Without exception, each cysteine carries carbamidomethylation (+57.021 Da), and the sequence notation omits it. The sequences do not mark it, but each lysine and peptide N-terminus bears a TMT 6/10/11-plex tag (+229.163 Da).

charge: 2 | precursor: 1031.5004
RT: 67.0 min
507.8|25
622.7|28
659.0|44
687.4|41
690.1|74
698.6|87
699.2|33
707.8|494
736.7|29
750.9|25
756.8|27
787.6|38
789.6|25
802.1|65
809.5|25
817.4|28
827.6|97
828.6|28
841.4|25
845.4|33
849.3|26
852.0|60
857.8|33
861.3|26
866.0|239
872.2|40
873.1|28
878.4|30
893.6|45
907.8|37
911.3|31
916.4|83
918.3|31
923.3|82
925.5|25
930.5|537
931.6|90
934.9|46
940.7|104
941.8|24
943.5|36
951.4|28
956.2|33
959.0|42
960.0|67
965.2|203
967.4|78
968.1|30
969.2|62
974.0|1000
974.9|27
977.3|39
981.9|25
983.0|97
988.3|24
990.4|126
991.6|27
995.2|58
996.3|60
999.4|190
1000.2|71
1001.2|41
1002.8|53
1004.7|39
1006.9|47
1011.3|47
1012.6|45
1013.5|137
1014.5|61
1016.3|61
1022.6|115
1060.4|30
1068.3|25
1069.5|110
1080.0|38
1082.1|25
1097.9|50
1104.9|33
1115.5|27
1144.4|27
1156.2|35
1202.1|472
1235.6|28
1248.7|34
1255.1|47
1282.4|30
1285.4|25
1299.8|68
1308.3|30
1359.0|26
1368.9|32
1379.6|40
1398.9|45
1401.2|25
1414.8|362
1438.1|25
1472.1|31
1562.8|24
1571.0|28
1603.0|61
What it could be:
1. RQLAELETEDGMQESP, 99%
Monoisotopic mass: 2060.9887 Da | Precursor mass error: -1.2 ppm | Measured neutral mass: 2060.986 Da
Identified fragments: 1235.6: y11, 698.6: b4, 827.6: b5, 940.7: b6, 1069.5: b7, 1299.8: b9, 1414.8: b10, 707.8: b10 2+, 866.0: b13 2+, 930.5: b14 2+, 974.0: b15 2+, 809.5: b5-H2O, 965.2: b15-H2O 2+, 1022.6: prec-H2O 2+, 828.6: b5 13C, 941.8: b6 13C

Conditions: The biological material was derived from Homo sapiens. The sample: fraction: 5. The digest was prepared with trypsin. Acquisition: CID on Orbitrap Fusion Lumos. Fragment masses are of low resolution, good to about 0.5 m/z.